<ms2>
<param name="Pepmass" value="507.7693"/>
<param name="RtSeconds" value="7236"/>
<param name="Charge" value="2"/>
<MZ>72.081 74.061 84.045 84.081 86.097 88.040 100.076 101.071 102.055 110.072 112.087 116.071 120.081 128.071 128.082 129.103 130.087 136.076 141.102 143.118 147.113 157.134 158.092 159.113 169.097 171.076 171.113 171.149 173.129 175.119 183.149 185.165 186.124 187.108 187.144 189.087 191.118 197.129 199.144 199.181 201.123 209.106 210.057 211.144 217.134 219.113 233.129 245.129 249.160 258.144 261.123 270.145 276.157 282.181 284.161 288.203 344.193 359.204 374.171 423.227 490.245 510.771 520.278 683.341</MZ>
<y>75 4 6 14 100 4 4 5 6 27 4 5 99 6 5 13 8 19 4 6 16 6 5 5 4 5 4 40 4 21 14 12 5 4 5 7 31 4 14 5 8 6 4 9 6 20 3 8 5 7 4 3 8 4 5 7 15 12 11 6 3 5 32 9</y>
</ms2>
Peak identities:
147.113 y1 +K
276.157 y2 +E
423.227 y3 +F
520.278 y4 +P
683.341 y5 +Y
219.113 b2 +FA
129.103 y1-H2O
130.087 y1-NH3
258.144 y2-H2O
191.118 a2
217.134 int PF-CO
233.129 int YP-CO
245.129 int PF
261.123 int YP
374.171 int PFE
84.045 imm. E-H2O
84.081 imm. K-NH3
86.097 imm. L/I
102.055 imm. E
120.081 imm. F
136.076 imm. Y
Proposed sequence: FAIYPFEK (99%)
Formula: C52H71N9O12
Theoretical neutral mass: 1013.5222 Da
Bond coverage: 6 of 7
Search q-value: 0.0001
Neutral mass: 1013.524 Da

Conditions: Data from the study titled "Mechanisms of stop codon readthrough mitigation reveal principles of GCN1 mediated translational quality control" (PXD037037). The study's record names Caenorhabditis elegans and Homo sapiens. Digested with trypsin. Spectra were recorded on Q Exactive HF using HCD fragmentation.